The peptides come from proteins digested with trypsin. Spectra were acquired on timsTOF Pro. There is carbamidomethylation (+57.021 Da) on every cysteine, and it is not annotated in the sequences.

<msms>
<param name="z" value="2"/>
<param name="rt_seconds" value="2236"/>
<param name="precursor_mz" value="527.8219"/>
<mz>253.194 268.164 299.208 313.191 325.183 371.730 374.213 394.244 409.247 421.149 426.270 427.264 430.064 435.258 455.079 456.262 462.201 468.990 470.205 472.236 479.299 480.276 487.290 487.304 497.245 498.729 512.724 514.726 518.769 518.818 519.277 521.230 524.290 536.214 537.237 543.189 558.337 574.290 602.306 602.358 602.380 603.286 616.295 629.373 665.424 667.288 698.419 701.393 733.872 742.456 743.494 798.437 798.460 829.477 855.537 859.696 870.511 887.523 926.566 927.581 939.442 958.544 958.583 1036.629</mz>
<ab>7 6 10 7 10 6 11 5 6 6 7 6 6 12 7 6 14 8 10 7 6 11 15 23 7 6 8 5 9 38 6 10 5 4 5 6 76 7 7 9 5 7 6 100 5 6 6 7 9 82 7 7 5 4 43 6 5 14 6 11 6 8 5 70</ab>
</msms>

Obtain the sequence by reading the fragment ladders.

In neutral form, the 2+ precursor at m/z 527.8219 has a mass of 1053.629 Da.

Reading from the C-terminal end, the y series starts at water plus a proton (19.018):
y? 374.213: +355.195 = residues left unassigned
y? 487.304: +113.091 = L/I
y? 558.337: +71.033 = A
y? 629.373: +71.036 = A
y? 742.456: +113.083 = L/I
y? 855.537: +113.081 = L/I
y? 926.566: +71.029 = A
How far from the last y ion to MH+? 128.07 = Q

Reading the b ions from the N-terminus, with a proton (1.007) as the start:
b? 313.191: +312.184 = a gap consistent with R + R
b? 426.270: +113.079 = L/I

So far the sequence reads QALLAAL(355.195 Da), with masses in place of the unread parts. L is written for L/I.

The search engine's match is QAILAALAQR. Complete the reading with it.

355.195 Da is AQR, whose residues add up to 355.197.
Calculated mass 1053.629 Da; observed 1053.629 Da.

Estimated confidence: confident, 99%
Fragment assignments: 313.191 [b3], 371.730 [y7²⁺], 374.213 [y3], 409.247 [b4-NH3], 426.270 [b4], 479.299 [b5-H2O], 480.276 [b5-NH3], 487.304 [y4], 518.818 [parent-H2O²⁺], 558.337 [y5], 629.373 [y6], 742.456 [y7], 855.537 [y8], 926.566 [y9]